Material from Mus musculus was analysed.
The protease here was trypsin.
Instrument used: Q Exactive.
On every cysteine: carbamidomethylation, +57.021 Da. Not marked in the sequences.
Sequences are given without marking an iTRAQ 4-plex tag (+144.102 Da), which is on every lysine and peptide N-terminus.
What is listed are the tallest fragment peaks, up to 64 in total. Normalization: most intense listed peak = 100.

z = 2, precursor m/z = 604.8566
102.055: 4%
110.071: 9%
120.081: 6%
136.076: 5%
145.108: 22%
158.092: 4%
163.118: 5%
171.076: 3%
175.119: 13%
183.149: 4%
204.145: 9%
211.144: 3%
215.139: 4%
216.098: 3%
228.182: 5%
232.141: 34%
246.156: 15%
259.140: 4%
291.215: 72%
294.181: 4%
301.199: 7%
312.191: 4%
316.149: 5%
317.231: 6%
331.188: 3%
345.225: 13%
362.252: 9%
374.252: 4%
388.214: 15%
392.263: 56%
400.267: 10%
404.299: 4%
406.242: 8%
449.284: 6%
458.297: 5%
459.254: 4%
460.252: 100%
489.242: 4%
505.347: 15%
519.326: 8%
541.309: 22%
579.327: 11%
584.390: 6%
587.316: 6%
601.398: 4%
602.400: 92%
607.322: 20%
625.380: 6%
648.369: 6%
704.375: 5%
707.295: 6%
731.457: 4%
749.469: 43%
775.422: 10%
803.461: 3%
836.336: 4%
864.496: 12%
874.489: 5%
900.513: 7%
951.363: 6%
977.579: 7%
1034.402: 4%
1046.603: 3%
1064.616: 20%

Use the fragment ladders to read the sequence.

A precursor at m/z 604.8566 with charge 2+ means a neutral mass of 1207.699 Da.

Start at 19.018 (water plus a proton) and follow the y series from the C-terminus:
y1 291.215: +272.197 = K(+144.10)
y2 392.263: +101.048 = T
y3 505.347: +113.084 = L/I
y4 602.400: +97.053 = P
y5 749.469: +147.069 = F
y6 864.496: +115.027 = D
y7 977.579: +113.083 = L/I
MH+ - last y ion: 231.13 = S with the terminal +144.10

b series, N-terminal residue first, counted from a proton (1.007):
b1 232.141: +231.134 = S with the terminal +144.10
b2 345.225: +113.084 = L/I
b3 460.252: +115.027 = D
b4 607.322: +147.070 = F
b5 704.375: +97.053 = P
Last b -> MH+ - H2O (whole peptide): 486.32 = a gap, not read here

matched_peptide = SIDFPLTK; calculated_mass = 1207.706 Da. Note that the steps do not separate L from I.

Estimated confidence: confident, 99%
Fragment ions:
120.08 → imm(F)
145.11 → whole tag
183.15 → PL-CO internal
204.15 → a(1)
211.14 → PL internal
215.14 → LT internal
232.14 → b(1)
291.22 → y(1)
294.18 → PLT-H2O internal
312.19 → PLT internal
317.23 → a(2)
345.23 → b(2)
374.25 → y(2)-H2O
392.26 → y(2)
460.25 → b(3)
505.35 → y(3)
579.33 → a(4)
584.39 → y(4)-H2O
602.40 → y(4)
607.32 → b(4)
704.38 → b(5)
731.46 → y(5)-H2O
749.47 → y(5)
864.50 → y(6)
977.58 → y(7)